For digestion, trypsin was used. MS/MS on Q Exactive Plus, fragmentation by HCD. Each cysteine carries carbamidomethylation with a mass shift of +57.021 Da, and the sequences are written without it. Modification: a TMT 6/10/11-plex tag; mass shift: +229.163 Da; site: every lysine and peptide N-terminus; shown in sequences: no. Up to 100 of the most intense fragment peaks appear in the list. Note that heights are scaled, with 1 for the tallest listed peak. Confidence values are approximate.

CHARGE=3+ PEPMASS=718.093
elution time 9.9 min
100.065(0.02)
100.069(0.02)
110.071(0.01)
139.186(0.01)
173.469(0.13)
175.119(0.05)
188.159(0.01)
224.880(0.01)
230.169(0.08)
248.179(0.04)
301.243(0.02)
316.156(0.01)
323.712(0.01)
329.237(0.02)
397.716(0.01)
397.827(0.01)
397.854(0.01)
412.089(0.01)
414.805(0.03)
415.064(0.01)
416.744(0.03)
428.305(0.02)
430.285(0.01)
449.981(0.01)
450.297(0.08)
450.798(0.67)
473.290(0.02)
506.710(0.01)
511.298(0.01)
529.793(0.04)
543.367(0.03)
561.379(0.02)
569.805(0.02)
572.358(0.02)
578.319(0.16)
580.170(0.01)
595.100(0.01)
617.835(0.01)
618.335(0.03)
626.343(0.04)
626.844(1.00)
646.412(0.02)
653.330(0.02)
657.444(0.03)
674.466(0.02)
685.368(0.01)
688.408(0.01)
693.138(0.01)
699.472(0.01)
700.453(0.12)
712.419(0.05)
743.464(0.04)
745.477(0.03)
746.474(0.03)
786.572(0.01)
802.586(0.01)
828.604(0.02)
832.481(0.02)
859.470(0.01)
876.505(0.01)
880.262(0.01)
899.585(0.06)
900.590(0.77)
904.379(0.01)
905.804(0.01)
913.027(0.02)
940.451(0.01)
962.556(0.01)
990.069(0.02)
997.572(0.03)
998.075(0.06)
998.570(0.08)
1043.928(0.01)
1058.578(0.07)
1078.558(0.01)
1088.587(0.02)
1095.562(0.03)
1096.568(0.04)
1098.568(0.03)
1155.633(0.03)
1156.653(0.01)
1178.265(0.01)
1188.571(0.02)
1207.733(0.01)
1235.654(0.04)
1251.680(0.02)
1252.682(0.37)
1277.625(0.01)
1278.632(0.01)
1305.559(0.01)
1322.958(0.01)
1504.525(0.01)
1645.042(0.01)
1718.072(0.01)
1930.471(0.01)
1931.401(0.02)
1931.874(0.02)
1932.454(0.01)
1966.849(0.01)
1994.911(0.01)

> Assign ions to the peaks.
175.119 is y1 | 230.169 is whole tag | 301.243 is a1 | 323.712 is y3^2+ | 329.237 is b1 | 416.744 is y5^2+ | 428.305 is b2 | 450.798 is b4^2+ | 473.290 is KD internal | 529.793 is y7^2+ | 569.805 is y8-NH3^2+ | 572.358 is VKD internal | 578.319 is y8^2+ | 617.835 is y9-H2O^2+ | 618.335 is y9-NH3^2+ | 626.844 is y9^2+ | 646.412 is y3 | 712.419 is precursor-NH3^3+ | 832.481 is y5 | 900.590 is b4 | 1058.578 is y7 | 1155.633 is y8 | 1235.654 is y9-NH3 | 1252.682 is y9

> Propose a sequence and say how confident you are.
VVKDPPPEGENKR
Confidence in the match: 99%
Lower-ranked matches: nothing close

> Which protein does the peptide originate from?
non-specific serine/threonine protein kinase (CTHT_0004130, G0RZT6, Chaetomium thermophilum), residues 262 to 274.